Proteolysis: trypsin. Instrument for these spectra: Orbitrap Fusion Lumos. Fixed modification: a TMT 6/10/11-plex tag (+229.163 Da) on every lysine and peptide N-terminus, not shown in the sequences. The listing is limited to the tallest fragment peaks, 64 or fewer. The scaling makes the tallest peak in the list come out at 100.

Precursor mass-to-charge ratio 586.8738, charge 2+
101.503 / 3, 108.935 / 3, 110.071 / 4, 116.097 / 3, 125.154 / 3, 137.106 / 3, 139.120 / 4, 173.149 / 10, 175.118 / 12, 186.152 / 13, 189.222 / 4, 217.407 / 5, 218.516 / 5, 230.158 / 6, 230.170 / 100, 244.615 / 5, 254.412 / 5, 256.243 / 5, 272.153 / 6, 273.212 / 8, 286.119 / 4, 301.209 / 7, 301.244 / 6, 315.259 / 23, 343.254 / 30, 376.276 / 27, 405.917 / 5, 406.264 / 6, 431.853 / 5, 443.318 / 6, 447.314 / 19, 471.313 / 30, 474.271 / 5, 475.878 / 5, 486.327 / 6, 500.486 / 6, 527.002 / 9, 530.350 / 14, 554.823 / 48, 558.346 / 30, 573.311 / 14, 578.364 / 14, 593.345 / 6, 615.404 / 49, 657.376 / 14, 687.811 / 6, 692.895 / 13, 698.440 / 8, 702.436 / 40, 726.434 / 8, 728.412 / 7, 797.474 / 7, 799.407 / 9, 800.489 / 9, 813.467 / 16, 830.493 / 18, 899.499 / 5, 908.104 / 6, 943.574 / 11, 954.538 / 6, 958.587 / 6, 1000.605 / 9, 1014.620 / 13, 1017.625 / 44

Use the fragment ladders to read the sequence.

The neutral mass is 1171.733 Da for the 2+ precursor at m/z 586.8738.

y ions: C-terminus first, starting mass water plus a proton (19.018):
y1 376.276: +357.258 = K(+229.16)
y2 447.314: +71.038 = A
y4 615.404: +168.090 = a gap (could be A + P, in either order)
y5 702.436: +87.032 = S
y6 830.493: +128.057 = Q
Intact peptide (MH+) less the final y ion: 342.25 = L/I with the terminal +229.16

b ions in order from the N-terminus, measured from a proton (1.007):
b1 343.254: +342.247 = L/I with the terminal +229.16
b2 471.313: +128.059 = Q
b3 558.346: +87.033 = S
b5 726.434: +168.088 = a gap (could be A + P, in either order)
b6 797.474: +71.040 = A
(MH+ - H2O) less the final b ion: 357.26 = K(+229.16)

The steps fix LQS<gap 168.088>AK, where a mass stands for residues that they leave open. L is written for L/I.

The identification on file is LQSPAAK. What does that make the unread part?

168.088 Da is PA, whose residues add up to 168.090.
Whole peptide: calculated 1171.733 Da, measured 1171.733.

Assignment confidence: very likely
Ions assigned: tag ion at 230.170, a1 at 315.259, b1 at 343.254, y1 at 376.276, a2 at 443.318, y2 at 447.314, b2 at 471.313, a3 at 530.350, b3 at 558.346, precursor-NH3^2 at 578.364, y4 at 615.404, a5 at 698.440, y5 at 702.436, b5 at 726.434, b6 at 797.474, y6-NH3 at 813.467, y6 at 830.493